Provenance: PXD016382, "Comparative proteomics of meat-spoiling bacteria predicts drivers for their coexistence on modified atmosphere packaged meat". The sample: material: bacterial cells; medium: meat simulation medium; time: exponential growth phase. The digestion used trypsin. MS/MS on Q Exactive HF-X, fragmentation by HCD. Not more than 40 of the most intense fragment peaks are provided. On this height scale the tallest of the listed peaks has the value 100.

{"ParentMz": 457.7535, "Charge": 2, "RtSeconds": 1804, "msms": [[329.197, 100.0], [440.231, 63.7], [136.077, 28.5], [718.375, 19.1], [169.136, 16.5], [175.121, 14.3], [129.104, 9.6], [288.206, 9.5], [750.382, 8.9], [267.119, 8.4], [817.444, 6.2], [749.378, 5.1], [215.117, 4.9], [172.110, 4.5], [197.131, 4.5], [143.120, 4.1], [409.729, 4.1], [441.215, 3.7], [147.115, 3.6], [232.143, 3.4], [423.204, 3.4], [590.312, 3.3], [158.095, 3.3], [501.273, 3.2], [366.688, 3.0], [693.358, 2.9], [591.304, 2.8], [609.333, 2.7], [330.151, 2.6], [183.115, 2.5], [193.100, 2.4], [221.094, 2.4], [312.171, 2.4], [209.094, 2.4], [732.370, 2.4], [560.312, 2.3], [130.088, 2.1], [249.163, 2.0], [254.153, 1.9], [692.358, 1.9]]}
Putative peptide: PVGAMVGQR (98%)
Chemical formula: C38H67N13O11S | Calculated monoisotopic mass: 913.4804 Da | Intensity explained: 18% | Bonds covered: 5 of 8 | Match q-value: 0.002 | Neutral mass: 913.492 Da | Residues the ladder does not order: M5-Q8
Identified fragments: [(158.095, "y1-NH3"), (169.136, "a2"), (175.121, "y1"), (197.131, "b2"), (254.153, "b3"), (590.312, "y5"), (718.375, "y7"), (817.444, "y8")]